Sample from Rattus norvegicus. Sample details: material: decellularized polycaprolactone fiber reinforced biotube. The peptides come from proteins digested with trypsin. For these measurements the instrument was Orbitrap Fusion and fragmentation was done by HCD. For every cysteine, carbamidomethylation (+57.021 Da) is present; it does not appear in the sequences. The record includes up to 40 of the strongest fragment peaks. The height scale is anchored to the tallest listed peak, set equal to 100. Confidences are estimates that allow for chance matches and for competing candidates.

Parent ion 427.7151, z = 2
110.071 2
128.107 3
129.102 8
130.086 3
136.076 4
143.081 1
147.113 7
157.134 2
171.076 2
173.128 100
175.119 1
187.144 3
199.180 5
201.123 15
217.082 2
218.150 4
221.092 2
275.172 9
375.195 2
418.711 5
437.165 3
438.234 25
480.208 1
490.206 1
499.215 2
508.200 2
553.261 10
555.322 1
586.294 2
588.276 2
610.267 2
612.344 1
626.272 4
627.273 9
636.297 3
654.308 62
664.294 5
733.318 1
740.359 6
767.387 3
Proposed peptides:
1. SLDTYQK [90%]
Calculated mass: 853.4181 Da
Mass error: -2.9 ppm
Backbone bonds with an ion: 5 of 6
What each peak is:
- y1-H2O, 129.102
- y1-NH3, 130.086
- Imm-Y, 136.076
- y1, 147.113
- a2, 173.128
- b2, 201.123
- DT internal, 217.082
- y2, 275.172
- y6-H2O^2+, 375.195
- parent-H2O^2+, 418.711
- y3, 438.234
- DTYQ internal, 508.200
- y5-H2O, 636.297
- y5, 654.308
- y6, 767.387